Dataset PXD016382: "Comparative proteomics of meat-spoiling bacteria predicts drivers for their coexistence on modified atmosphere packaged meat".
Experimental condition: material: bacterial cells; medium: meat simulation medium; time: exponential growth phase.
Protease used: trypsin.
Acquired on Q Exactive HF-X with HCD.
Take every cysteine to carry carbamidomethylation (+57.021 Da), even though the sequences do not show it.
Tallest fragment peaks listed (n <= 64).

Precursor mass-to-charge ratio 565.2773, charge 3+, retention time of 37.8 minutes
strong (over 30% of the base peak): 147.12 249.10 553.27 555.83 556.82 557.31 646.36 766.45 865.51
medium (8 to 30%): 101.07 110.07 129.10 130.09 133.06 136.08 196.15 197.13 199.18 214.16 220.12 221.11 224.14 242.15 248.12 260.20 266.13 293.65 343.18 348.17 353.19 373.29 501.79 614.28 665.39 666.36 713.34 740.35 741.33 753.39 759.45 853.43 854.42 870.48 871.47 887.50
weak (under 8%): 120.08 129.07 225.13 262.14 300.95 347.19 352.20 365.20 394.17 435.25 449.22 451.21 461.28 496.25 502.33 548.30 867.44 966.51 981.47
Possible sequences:
1) AQHNYVNNSLGFSDK (99%)
Modified residues: none | Formula: C73H108N22O25 | Share of listed intensity explained: 24% | Bond coverage: 10 of 14 | From protein: Lipoteichoic acid synthase (ltaSB, A0A1D2LX46) | Location: 602-616 | Neutral mass: 1692.810 Da | Stretches of unproven order: A1-N4, F12-S13
Labelled peaks: 101.07: Q immonium; 110.07: H immonium; 120.08: F immonium; 129.10: y1-H2O; 130.09: y1-NH3; 136.08: Y immonium; 147.12: y1; 262.14: y2; 348.17: b6-H2O 2+; 451.21: b4; 496.25: y4; 553.27: y5; 614.28: b5; 666.36: y6; 713.34: b6; 753.39: y7; 867.44: y8; 981.47: y9
Likely co-fragmented peptide: QHVTYEILK [z=2] - 260.20: y2; 266.13: b2; 365.20: b3; 373.29: y3; 502.33: y4; 665.39: y5; 766.45: y6; 865.51: y7